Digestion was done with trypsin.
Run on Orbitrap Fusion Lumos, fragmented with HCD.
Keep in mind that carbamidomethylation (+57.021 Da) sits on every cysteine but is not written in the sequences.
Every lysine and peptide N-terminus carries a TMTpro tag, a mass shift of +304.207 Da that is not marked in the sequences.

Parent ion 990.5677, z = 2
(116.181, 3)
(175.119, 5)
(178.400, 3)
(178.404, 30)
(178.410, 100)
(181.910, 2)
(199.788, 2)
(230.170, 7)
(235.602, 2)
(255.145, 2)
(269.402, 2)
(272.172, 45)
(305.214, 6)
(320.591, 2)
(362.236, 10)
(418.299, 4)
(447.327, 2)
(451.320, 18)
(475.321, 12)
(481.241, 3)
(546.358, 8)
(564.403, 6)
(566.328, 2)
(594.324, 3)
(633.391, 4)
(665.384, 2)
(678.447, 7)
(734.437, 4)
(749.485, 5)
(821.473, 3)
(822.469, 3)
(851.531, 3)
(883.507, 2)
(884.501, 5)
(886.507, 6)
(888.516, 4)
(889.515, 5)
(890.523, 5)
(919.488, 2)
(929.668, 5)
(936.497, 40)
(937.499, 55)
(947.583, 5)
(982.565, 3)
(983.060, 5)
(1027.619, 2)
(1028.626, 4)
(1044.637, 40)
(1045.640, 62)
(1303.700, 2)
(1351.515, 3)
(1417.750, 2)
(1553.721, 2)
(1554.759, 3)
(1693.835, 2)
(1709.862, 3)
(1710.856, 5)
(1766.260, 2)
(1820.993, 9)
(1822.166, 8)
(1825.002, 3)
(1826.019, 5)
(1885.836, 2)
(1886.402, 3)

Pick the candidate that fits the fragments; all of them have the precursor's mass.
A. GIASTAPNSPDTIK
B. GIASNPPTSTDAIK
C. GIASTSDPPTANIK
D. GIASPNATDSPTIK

Choose C, GIASTSDPPTANIK. Series b and y, matched ions: 7 for A, 7 for B, 13 for C and 6 for D.

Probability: 99%
Explained peaks:
intact tag: 305.214
b1: 362.236
a2: 447.327
y1: 451.320
b2: 475.321
internal PPTAN: 481.241
b3: 546.358
y2: 564.403
internal PPTANI: 594.324
b4: 633.391
y3: 678.447
b5: 734.437
y4: 749.485
b6: 821.473
b6 isotope: 822.469
b7: 936.497
y6: 947.583
y7-NH3: 1027.619
y7: 1044.637
y11-NH3: 1417.750